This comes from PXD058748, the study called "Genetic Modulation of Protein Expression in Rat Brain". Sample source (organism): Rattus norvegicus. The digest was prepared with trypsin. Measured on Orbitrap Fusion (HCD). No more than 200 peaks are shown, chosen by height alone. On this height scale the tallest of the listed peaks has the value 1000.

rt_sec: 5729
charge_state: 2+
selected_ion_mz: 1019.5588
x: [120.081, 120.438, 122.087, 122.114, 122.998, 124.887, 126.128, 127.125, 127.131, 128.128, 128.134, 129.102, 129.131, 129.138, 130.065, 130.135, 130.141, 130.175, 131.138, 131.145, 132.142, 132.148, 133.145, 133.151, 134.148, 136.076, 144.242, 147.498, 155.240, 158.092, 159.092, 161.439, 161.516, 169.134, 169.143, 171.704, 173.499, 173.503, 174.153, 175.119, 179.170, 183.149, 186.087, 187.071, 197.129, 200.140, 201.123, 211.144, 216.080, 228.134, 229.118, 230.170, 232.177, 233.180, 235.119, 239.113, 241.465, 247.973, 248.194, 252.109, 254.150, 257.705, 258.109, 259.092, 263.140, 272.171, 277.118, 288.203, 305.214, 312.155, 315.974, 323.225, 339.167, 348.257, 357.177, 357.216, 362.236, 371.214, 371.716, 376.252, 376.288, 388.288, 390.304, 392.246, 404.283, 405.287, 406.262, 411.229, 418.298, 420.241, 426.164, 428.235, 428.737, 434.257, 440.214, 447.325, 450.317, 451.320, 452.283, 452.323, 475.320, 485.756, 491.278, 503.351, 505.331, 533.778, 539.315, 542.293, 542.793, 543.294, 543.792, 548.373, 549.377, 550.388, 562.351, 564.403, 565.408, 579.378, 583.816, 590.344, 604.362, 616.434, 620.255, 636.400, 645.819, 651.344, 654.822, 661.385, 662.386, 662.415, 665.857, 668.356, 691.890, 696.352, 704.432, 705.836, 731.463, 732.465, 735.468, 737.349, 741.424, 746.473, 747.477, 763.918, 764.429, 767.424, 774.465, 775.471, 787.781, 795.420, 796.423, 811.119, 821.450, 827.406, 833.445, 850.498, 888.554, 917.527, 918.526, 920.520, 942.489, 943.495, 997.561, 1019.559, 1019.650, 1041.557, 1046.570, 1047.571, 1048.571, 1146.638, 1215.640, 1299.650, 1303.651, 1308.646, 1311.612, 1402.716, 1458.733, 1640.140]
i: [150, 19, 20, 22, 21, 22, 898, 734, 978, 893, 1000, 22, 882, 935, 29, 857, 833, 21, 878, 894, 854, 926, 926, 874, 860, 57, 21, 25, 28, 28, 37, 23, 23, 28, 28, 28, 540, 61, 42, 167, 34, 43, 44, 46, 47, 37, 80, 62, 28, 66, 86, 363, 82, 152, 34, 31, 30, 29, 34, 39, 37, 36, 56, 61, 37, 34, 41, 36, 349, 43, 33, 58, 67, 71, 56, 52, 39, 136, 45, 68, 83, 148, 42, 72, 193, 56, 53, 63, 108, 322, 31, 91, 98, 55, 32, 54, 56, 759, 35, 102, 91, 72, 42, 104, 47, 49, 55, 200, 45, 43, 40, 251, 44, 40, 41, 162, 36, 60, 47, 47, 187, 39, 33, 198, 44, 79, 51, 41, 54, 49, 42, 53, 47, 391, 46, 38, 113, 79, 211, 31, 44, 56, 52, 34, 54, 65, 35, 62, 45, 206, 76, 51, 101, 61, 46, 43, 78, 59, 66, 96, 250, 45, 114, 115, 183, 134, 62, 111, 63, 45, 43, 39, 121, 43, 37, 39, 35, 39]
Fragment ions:
y1 +K(tmtpro): 451.320
y2 +Q: 579.378
y3 +G: 636.400
y4 +V: 735.468
y5 +D: 850.498
y6 +F: 997.561
b1 +(tmtpro)-D: 420.241
b3 +FE: 696.352
b4 +V: 795.420
b5 +F: 942.489
b6 +V: 1041.557
b8 +FD: 1303.651
b9 +V: 1402.716
y2-NH3: 562.351
a1: 392.246
a2: 539.315
a3: 668.356
a4: 767.424
precursor^2: 1019.559
Imm-F: 120.081
whole tag: 305.214
reporter ion: 126.128
reporter ion: 127.125
reporter ion: 127.131
reporter ion: 128.128
reporter ion: 128.134
reporter ion: 129.131
reporter ion: 129.138
reporter ion: 130.135
reporter ion: 130.141
reporter ion: 131.138
reporter ion: 131.145
reporter ion: 132.142
reporter ion: 132.148
reporter ion: 133.145
reporter ion: 133.151
reporter ion: 134.148
y1+i: 452.323
b4+i: 796.423
b5+i: 943.495
Rank 1: (tmtpro)-DFEVFVFDVGQK(tmtpro)
Assignment confidence: 0.99
Lower-ranked matches: none
Mods: a TMTpro tag on the N-terminus and a TMTpro tag on K12 | Precursor error: -1.9 ppm | Intensity explained: 67% | Protein: Di-N-acetylchitobiase (Ctbs, Q01460) | Species: Rattus norvegicus | Observed mass: 2037.103 Da | Order taken from the database: F2-E3